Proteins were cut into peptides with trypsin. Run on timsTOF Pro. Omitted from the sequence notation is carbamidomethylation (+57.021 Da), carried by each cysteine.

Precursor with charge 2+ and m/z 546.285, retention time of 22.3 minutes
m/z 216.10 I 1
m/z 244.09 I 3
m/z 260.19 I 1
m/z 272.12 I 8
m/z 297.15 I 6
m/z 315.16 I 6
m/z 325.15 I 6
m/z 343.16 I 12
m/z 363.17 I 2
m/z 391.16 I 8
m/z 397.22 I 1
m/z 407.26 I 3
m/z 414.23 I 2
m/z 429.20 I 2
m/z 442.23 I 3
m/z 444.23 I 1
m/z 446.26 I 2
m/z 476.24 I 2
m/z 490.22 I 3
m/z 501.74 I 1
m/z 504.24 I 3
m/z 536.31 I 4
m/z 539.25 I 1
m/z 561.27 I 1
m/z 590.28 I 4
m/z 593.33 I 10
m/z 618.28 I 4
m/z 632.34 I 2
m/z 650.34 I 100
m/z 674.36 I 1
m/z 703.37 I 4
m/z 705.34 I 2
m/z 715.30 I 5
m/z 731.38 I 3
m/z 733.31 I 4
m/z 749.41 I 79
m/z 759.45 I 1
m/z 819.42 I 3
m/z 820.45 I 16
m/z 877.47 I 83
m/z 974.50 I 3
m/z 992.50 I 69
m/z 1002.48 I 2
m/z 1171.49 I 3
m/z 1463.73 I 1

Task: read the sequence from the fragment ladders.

The neutral mass is 1090.555 Da for the 2+ precursor at m/z 546.285.

The y ladder begins at 19.018 (water plus a proton) and is read from the C-terminus:
y2 260.19: +241.17 = a gap, perhaps K + L/I
y3 407.26: +147.07 = F
y4 536.31: +129.05 = E
y5 593.33: +57.02 = G
y6 650.34: +57.01 = G
y7 749.41: +99.07 = V
y8 820.45: +71.04 = A
y9 877.47: +57.02 = G
y10 992.50: +115.03 = D
Subtract the last y ion from the whole peptide (MH+): 99.06 = V

Start at 1.007 (a proton) and follow the b series from the N-terminus:
b? 272.12: +271.11 = a gap, perhaps D + R
b? 343.16: +71.04 = A
b? 442.23: +99.07 = V

Result: VDGAVGGEF[241.17], incomplete where a mass is shown.

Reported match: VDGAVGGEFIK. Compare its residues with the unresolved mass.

IK weighs 241.179, for the gap of 241.17.
The peptide's calculated mass is 1090.566 Da.

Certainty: 99%
Identified fragments: [(650.34, "y6"), (877.47, "y9"), (749.41, "y7"), (992.50, "y10"), (820.45, "y8"), (343.16, "b4"), (593.33, "y5"), (272.12, "b3"), (391.16, "int GGEF"), (315.16, "a4"), (325.15, "b4-H2O"), (536.31, "y4"), (442.23, "b5"), (407.26, "y3"), (974.50, "y10-H2O"), (632.34, "y6-H2O"), (260.19, "y2")]